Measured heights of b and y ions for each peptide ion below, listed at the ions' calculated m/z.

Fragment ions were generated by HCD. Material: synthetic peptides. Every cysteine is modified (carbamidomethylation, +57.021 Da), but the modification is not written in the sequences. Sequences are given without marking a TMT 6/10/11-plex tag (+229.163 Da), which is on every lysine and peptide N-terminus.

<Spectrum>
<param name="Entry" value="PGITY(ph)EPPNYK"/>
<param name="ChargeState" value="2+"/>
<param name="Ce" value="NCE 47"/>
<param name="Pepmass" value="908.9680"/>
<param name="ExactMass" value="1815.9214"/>
<mz>376.276 384.244 497.328 539.339 598.376 653.382 750.435 841.406 847.488 970.448</mz>
<relInt>48 100 56 24 39 12 33 7 33 6</relInt>
<ion>"y1" "b2" "b3" "y2" "b4" "y3" "y4" "b5" "y5" "b6"</ion>
</Spectrum>

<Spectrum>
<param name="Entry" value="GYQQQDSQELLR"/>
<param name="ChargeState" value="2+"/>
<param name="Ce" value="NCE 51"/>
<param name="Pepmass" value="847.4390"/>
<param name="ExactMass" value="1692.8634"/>
<mz>175.119 287.192 288.203 401.287 450.255 530.330 578.314 658.388 706.372 745.420 834.431 860.447 949.458 1036.490</mz>
<relInt>100 84 15 15 82 2 63 2 22 16 5 3 14 2</relInt>
<ion>"y1" "b1" "y2" "y3" "b2" "y4" "b3" "y5" "b4" "y6" "b5" "y7" "b6" "b7"</ion>
</Spectrum>

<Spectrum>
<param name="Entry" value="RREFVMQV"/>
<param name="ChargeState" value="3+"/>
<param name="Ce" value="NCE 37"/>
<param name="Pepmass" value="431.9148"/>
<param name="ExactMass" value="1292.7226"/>
<mz>118.086 271.690 336.211 386.271 409.745 459.280 524.800 588.829 818.483 917.552</mz>
<relInt>33 39 31 3 86 100 65 14 4 5</relInt>
<ion>"y1" "b2++" "b3++" "b1" "b4++" "b5++" "b6++" "b7++" "b4" "b5"</ion>
</Spectrum>

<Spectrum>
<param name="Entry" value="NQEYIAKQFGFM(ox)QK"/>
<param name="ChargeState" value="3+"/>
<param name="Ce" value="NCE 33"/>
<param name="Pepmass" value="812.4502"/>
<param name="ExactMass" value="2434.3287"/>
<mz>344.213 376.276 472.272 504.334 601.314 651.370 653.382 717.411 744.426 764.378 819.456 836.486 855.460 877.462 892.990 918.018 948.499 982.539 1002.528 1130.587</mz>
<relInt>47 77 28 32 46 15 87 100 12 38 47 7 27 38 34 12 17 8 9 19</relInt>
<ion>"b1" "y1" "b2" "y2" "b3" "y3" "b7++" "b8++" "y8++" "b4" "b10++" "y10++" "y5" "b5" "b11++" "y11++" "b6" "y12++" "y6" "y7"</ion>
</Spectrum>

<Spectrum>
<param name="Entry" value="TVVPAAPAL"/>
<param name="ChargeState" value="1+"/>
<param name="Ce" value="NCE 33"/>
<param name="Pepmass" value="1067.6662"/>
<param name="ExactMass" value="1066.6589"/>
<mz>300.192 331.218 371.229 430.286 529.355 539.319 626.407 638.387 697.445 768.482 936.572</mz>
<relInt>19 13 5 57 100 11 3 2 22 28 1</relInt>
<ion>"y3" "b1" "y4" "b2" "b3" "y6" "b4" "y7" "b5" "b6" "b8"</ion>
</Spectrum>

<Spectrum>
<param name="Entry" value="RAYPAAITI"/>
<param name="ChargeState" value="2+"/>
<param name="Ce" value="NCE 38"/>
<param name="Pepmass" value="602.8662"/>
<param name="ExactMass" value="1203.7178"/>
<mz>132.102 233.150 359.216 386.271 394.734 430.253 457.308 486.795 537.319 585.361 620.372 788.462 859.499 972.583 1073.630</mz>
<relInt>10 45 7 4 36 100 2 41 17 1 4 10 50 10 2</relInt>
<ion>"y1" "y2" "b4++" "b1" "b5++" "b6++" "b2" "b7++" "b8++" "y6" "b3" "b5" "b6" "b7" "b8"</ion>
</Spectrum>

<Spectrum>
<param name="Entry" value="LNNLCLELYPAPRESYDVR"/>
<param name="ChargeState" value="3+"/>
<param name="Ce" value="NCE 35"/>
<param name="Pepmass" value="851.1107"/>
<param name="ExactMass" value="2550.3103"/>
<mz>175.119 274.187 343.254 457.297 571.340 639.310 684.424 733.375 768.352 844.455 957.539 1086.582 1139.572 1189.107 1189.596 1362.729</mz>
<relInt>17 100 6 3 6 1 6 2 1 7 4 9 6 1 4 2</relInt>
<ion>"y1" "y2" "b1" "b2" "b3" "y5" "b4" "y12++" "y6" "b5" "b6" "b7" "b17++" "b18++" "y10" "b9"</ion>
</Spectrum>

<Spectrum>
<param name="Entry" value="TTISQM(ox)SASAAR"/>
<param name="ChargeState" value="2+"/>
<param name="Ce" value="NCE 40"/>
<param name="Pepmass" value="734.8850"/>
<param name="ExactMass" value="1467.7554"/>
<mz>175.119 246.156 317.193 331.218 432.266 475.262 545.350 562.294 632.382 760.440 924.420</mz>
<relInt>100 7 16 55 72 38 58 34 43 44 3</relInt>
<ion>"y1" "y2" "y3" "b1" "b2" "y5" "b3" "y6" "b4" "b5" "y9"</ion>
</Spectrum>